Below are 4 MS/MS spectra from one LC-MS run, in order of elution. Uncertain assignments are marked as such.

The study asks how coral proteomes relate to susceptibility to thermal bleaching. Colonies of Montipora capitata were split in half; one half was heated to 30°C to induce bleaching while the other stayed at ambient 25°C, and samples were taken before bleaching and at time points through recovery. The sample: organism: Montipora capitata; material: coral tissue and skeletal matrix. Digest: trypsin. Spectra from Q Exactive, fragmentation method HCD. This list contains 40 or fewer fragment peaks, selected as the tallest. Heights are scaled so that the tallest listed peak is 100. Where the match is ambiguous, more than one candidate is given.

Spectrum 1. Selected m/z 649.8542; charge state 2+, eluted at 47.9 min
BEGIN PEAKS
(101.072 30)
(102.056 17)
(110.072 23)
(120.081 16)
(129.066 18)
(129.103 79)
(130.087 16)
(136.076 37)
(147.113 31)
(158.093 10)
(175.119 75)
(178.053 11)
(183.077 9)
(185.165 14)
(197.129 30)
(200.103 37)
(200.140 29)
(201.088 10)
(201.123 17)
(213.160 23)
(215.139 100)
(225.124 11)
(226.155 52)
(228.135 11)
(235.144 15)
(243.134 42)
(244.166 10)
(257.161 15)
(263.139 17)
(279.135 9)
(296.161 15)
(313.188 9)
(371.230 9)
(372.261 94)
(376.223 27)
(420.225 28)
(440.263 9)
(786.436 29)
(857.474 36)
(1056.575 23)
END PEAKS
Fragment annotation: nothing assigned
Best candidate: no confident match
Precursor neutral mass: 1297.694 Da

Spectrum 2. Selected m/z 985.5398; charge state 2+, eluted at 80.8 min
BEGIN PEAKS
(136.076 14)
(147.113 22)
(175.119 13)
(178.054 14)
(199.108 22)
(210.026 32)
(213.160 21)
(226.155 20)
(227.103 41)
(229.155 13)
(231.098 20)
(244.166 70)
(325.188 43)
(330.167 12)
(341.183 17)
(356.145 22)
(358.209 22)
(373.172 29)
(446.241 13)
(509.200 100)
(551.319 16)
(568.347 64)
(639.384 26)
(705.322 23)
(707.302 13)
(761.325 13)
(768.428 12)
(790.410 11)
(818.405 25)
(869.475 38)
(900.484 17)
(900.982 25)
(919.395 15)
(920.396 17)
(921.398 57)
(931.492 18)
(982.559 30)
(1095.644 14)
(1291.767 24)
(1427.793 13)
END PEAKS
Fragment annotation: 147.113 y1+, 244.166 y2+, 358.209 y3+, 568.347 y5+, 639.384 y6+, 768.428 y7+, 869.475 y8+, 982.559 y9+, 1095.644 y10+, 1291.767 y12+, 226.155 y2-H2O+, 341.183 y3-NH3+, 551.319 y5-NH3+, 325.188 internal-PLN, 356.145 internal-PEE
Best candidate: VSPEEHPVLLTEAPLNPK (confidence 0.90)
Precursor neutral mass: 1969.065 Da
Order not shown by the fragments: V1-H6, P7-V8, P14-L15

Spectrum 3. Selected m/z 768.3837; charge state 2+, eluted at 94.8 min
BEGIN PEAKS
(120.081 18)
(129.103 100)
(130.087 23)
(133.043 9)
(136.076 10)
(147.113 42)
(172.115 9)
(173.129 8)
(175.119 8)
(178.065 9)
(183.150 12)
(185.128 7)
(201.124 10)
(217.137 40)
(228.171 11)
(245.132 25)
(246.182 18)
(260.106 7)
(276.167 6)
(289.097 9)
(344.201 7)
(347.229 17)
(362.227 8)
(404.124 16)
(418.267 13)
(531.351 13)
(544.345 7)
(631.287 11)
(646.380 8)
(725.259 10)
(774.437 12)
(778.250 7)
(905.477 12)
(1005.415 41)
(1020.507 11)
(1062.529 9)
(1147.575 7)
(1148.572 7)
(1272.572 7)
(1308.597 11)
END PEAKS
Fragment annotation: nothing assigned
Best candidate: not identified
Precursor neutral mass: 1534.753 Da

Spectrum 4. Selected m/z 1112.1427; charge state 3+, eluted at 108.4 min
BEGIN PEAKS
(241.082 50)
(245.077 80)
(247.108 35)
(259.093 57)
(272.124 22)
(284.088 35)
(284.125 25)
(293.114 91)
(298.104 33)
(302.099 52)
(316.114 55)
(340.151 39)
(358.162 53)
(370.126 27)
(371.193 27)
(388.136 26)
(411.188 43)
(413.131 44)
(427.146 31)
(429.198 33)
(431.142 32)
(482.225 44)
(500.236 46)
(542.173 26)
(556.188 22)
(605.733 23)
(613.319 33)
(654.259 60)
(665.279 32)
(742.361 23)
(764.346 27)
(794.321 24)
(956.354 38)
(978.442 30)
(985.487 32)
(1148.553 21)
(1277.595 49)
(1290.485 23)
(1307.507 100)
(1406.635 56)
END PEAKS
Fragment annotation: 245.077 b2+, 358.162 b3+, 429.198 b4+, 500.236 b5+, 613.319 b6+, 742.361 b7+, 985.487 b9+, 1148.553 b10+, 1277.595 b11+, 1406.635 b12+, 293.114 y2-H2O+, 340.151 b3-H2O+, 411.188 b4-H2O+, 482.225 b5-H2O+, 241.082 internal-EE-H2O, 259.093 internal-EE, 272.124 internal-GVD, 298.104 internal-GEE-H2O, 316.114 internal-GEE, 370.126 internal-EEE-H2O, 371.193 internal-DLAA, 388.136 internal-EEE
Best candidate: EDLAALEKDYEEVGVDSAEAGEEEDEAEEY at M+1 (confidence 0.90)
Precursor neutral mass: 3333.406 Da (M+1 peak)
Order not shown by the fragments: E1-D2, K8-D9, V13-Y30